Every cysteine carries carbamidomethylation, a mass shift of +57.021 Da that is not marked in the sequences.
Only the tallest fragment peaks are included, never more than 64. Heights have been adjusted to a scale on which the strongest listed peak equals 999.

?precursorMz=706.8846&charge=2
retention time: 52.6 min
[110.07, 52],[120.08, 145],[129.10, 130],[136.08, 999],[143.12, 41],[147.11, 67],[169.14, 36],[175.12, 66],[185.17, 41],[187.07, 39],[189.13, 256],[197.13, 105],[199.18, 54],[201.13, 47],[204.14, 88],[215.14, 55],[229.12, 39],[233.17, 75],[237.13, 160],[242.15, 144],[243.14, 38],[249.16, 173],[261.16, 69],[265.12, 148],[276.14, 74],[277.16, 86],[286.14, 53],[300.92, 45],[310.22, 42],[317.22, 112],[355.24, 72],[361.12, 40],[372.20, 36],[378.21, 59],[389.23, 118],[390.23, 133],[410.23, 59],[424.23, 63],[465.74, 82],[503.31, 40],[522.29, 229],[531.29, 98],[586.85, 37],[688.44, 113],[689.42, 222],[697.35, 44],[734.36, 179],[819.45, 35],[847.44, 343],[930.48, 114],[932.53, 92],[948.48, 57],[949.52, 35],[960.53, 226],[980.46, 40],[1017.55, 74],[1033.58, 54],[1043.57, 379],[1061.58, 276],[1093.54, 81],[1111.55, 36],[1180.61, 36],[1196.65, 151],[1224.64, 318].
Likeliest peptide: IYRDGEIITYLG (99%)
Molecular formula: C65H101N15O20
Theoretical neutral mass: 1411.7347 Da
Precursor error: +14.1 ppm
Intensity explained: 61%
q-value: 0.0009
Source protein: tRNA-specific 2-thiouridylase MnmA (mnmA, A0A1D2KJ03)
Position in protein: 361-372
Protein's organism: Brochothrix thermosphacta
Order not fixed by the main ion series: I1-Y2, R3-E6, L11-G12
Peak assignments: 189.13 y2, 277.16 b2, 734.36 b6, 847.44 b7, 424.23 b7++, 960.53 b8, 1061.58 b9, 531.29 b9++, 1224.64 b10, 1043.57 b9-H2O, 522.29 b9-H2O++, 249.16 a2, 819.45 a7, 932.53 a8, 1033.58 a9, 1196.65 a10, 187.07 GE internal, 197.13 IT-H2O internal, 215.14 IT internal, 237.13 TY-CO internal, 243.14 EI internal, 265.12 TY internal, 378.21 ITY internal, 136.08 Imm-Y

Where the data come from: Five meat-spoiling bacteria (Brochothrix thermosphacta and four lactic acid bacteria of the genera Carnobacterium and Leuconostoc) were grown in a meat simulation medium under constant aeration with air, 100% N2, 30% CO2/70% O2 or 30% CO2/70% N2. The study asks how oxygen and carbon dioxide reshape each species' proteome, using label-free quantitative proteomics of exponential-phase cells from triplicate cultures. Digestion protease: trypsin. Instrument = Q Exactive HF-X; fragmentation = HCD.